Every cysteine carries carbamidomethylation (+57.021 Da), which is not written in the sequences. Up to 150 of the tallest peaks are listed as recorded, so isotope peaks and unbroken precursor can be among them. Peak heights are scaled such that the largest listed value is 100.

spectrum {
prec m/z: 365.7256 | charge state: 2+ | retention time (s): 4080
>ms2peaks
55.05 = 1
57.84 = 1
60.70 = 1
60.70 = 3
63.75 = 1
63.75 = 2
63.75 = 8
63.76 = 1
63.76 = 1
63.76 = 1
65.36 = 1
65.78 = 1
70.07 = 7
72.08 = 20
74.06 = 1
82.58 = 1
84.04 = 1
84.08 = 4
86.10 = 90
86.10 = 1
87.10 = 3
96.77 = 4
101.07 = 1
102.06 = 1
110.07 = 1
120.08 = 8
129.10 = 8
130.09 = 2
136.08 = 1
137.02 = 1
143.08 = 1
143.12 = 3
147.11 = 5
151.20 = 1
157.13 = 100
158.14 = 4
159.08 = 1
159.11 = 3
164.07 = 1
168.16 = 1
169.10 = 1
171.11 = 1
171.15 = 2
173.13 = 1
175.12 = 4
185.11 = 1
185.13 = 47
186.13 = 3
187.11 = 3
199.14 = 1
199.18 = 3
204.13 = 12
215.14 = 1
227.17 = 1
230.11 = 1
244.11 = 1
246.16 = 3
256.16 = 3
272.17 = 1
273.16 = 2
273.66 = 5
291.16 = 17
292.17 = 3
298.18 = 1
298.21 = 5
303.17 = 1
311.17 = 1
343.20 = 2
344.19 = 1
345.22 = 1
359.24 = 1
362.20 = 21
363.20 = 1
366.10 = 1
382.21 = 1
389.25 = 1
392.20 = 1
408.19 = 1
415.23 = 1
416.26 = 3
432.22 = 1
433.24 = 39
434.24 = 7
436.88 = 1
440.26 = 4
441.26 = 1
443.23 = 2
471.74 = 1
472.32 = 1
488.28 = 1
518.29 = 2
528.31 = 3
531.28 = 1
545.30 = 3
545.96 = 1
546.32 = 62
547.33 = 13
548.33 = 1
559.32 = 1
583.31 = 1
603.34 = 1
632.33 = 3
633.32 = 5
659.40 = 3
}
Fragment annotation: 84.08 (imm(K-NH3)) | 86.10 (imm(L/I)) | 87.10 (imm(L/I) M+1) | 129.10 (y1-H2O+) | 130.09 (y1-NH3+) | 143.08 (AA internal) | 147.11 (y1+) | 157.13 (a2+) | 158.14 (a2+ M+1) | 159.08 (AS internal) | 185.13 (b2+) | 186.13 (b2+ M+1) | 187.11 (y2-NH3+) | 199.18 (LL-CO internal) | 204.13 (y2+) | 227.17 (LL internal) | 230.11 (AAS internal) | 256.16 (LAA internal) | 273.16 (y3-H2O+) | 273.66 (y6++) | 291.16 (y3+) | 292.17 (y3+ M+1) | 298.21 (b3+) | 343.20 (LAAS internal) | 344.19 (y4-H2O+) | 362.20 (y4+) | 363.20 (y4+ M+1) | 415.23 (y5-H2O+) | 433.24 (y5+) | 434.24 (y5+ M+1) | 528.31 (y6-H2O+) | 546.32 (y6+) | 547.33 (y6+ M+1) | 548.33 (y6+ M+2) | 659.40 (y7+)
Match: ALLAASGK
Conf.: 0.99
Elemental formula: C32H59N9O10; Calculated mass: 729.4385 Da; Precursor mass error: -2.5 ppm; Share of listed intensity explained: 78%; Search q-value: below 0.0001; Residues the ladder does not order: none

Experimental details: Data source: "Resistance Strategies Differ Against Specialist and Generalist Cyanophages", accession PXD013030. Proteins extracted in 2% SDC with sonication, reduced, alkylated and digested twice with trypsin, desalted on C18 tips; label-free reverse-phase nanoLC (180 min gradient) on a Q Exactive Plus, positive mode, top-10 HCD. The sample: organism: Synechococcus; treatment: cyanophage infection. Digestion: trypsin. MS/MS fragmentation: HCD.